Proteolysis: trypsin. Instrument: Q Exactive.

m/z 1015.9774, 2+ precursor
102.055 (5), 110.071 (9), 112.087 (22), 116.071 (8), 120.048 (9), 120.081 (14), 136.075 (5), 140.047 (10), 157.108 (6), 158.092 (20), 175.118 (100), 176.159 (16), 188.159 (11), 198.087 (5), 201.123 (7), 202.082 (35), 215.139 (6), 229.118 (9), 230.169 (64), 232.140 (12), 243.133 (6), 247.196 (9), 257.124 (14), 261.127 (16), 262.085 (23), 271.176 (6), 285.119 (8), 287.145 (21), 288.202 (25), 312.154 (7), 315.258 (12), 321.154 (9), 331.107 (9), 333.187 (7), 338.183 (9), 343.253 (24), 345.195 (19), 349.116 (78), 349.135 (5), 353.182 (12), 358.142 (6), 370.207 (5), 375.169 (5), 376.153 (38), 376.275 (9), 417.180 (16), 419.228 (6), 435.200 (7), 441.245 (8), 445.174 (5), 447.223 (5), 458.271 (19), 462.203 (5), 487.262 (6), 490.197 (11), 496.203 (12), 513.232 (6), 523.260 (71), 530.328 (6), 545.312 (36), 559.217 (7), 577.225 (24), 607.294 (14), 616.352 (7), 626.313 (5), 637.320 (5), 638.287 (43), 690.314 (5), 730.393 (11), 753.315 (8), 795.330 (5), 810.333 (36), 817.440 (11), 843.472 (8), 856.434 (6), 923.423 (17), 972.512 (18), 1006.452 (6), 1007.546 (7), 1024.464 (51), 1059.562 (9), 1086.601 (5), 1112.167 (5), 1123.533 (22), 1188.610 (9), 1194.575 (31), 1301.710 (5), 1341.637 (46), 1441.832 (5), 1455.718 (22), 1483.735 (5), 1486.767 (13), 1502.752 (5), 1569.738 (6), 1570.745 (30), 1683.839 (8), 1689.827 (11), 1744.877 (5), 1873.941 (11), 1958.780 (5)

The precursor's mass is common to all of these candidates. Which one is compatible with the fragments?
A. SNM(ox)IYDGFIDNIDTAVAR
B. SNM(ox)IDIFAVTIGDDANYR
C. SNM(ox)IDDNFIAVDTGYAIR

Candidate B. Match counts for b and y ions: 5 for A, 17 for B and 7 for C.

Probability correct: 0.99
Peaks accounted for: y1 (175.12), b3 (349.12), y4 (523.26), y9 (1024.46), y12 (1341.64), y5 (638.29), int(M(ox)ID) (376.15), y7 (810.33), b2 (202.08), y11 (1194.58), b5 (577.23), int(NM(ox)) (262.09), y10 (1123.53), R-17 immonium (112.09), y1-17 (158.09), y8 (923.42), int(M(ox)I) (261.13), F immonium (120.08), int(NM(ox)ID) (490.20), int(ID) (229.12), y2-17 (321.15), b3-18 (331.11), y2 (338.18), b3-64 (285.12), y6 (753.32), y3-17 (435.20), int(VT) (201.12), b5-18 (559.22), int(FAVT) (419.23), y1-18 (157.11), b5-64 (513.23), y9-18 (1006.45), int(TI) (215.14), y14 (1569.74), Y immonium (136.08), b6 (690.31), b4 (462.20), int(NM(ox)I) (375.17), b4-17 (445.17), b6-64 (626.31), int(DIFA) (447.22)